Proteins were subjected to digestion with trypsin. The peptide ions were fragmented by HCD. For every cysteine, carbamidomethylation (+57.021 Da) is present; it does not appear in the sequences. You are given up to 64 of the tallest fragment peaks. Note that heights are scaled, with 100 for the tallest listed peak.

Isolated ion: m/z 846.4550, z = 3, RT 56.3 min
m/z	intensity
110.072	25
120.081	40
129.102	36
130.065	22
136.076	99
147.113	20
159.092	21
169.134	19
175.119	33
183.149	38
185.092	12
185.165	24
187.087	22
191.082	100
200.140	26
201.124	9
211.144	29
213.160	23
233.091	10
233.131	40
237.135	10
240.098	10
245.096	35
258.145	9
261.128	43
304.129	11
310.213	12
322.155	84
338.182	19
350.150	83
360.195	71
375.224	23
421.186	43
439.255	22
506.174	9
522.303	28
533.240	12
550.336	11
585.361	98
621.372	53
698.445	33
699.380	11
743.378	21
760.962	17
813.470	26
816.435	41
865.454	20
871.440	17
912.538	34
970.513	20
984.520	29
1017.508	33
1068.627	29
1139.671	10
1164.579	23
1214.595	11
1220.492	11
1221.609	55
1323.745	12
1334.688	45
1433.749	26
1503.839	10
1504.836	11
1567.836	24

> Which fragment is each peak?
imm(H) 110.072
y1-H2O 129.102
imm(Y) 136.076
y1 147.113
imm(W) 159.092
y2-H2O 258.145
int PIV 310.213
a2 322.155
int TVH 338.182
b2 350.150
y3 375.224
b3 421.186
int DIPI 439.255
y5 585.361
y6 698.445
y7 813.470
b7 871.440
y8 912.538
b8 970.513
y10 1068.627
y11 1139.671
b10 1214.595
y13 1323.745
b12-CH4SO 1334.688
y15-CH4SO 1503.839
y15-CH4SO isotope 1504.836
y15 1567.836

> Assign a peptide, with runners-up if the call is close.
YWAITVHVPM(ox)PSAGVVDIPIVEK, 99%

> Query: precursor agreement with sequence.
Taking 846.4539 as the calculated m/z, the error equals +1.3 ppm.

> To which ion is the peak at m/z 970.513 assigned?
Ion: b8. m/z: 970.513. Corresponds to the first 8 residues (YWAITVHV), charge 1+.

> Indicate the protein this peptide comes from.
Pseudouridylate synthase RPUSD4, mitochondrial (RPUSD4, Q96CM3, Homo sapiens), residues 185 to 207.

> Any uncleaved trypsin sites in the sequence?
No missed cleavages.